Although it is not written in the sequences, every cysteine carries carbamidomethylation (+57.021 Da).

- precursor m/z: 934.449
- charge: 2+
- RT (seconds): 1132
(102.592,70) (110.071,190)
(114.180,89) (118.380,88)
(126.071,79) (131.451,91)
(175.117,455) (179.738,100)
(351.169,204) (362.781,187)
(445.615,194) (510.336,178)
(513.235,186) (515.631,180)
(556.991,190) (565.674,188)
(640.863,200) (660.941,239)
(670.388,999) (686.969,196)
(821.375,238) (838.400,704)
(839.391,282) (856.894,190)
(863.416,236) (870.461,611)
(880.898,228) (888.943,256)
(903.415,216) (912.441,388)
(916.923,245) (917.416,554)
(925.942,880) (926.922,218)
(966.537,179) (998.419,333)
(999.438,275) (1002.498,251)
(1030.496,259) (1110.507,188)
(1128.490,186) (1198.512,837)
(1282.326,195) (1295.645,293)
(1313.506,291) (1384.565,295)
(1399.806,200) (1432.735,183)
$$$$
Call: LLTRADAECPPAHTCR
Chance of being right: 90%
Elemental formula: C76H126N26O25S2
Monoisotopic mass: 1866.8829 Da
Intensity explained: 48%
Cleavages seen: 7 of 15
Observed mass: 1866.883 Da
Order not fixed by the main ion series: T3-R4, A5-D6, A7-E8, P10-A12, H13-C15
Annotation:
immonium H 110.071
y1 175.117
b6 670.388
y14++ 821.375
y7 838.400
b8 870.461
precursor-NH3++ 925.942
y8 998.419
a9 1002.498
b9 1030.496
b10-NH3 1110.507
y10 1198.512
b12 1295.645
y12 1384.565

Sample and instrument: Sample details: run type: standard. For these spectra the fragmentation method was HCD. Source: synthetic peptides.